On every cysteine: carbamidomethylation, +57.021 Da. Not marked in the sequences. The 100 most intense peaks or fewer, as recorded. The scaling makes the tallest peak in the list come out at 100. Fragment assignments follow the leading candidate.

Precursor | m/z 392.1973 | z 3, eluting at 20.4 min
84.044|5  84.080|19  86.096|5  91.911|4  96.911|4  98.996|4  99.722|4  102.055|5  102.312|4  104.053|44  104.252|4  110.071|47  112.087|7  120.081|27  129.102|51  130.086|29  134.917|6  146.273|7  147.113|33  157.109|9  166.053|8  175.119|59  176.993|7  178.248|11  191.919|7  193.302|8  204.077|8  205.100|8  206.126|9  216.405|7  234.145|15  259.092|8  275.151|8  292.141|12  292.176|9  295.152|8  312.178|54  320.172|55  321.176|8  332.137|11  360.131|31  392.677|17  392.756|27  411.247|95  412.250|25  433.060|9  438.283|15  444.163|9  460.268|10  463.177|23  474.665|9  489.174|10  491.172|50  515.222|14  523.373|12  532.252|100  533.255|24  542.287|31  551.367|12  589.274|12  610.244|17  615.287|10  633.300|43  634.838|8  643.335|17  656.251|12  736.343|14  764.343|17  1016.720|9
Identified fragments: 175.119 (y1 +R), 312.178 (y2 +H), 411.247 (y3 +V), 206.126 (y3²⁺), 542.287 (y4 +M), 643.335 (y5 +T), 320.172 (b2 +RY), 532.252 (b4 +PD), 633.300 (b5 +T), 764.343 (b6 +M), 157.109 (y1-H2O), 295.152 (y2-NH3), 515.222 (b4-NH3), 615.287 (b5-H2O), 292.176 (a2), 736.343 (a6), 104.053 (immonium M), 110.071 (immonium H), 112.087 (immonium R-NH3), 321.176 (b2 iso1), 412.250 (y3 iso1), 533.255 (b4 iso1)
Candidate sequences:
#1 RYPDTMVHR: 0.99
Modified residues: none; Chemical formula: C50H79N17O14S; Monoisotopic mass: 1173.5713 Da; Share of listed intensity explained: 53%; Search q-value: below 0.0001; Taxon: Prevotella intermedia; Neutral mass: 1173.570 Da; Order taken from the database: R1-Y2, P3-D4

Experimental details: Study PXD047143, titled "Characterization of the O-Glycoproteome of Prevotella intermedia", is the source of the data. Sample species: Prevotella intermedia ATCC 25611 = DSM 20706. Protease for the digest: trypsin. Analysis was carried out on Orbitrap Fusion Lumos.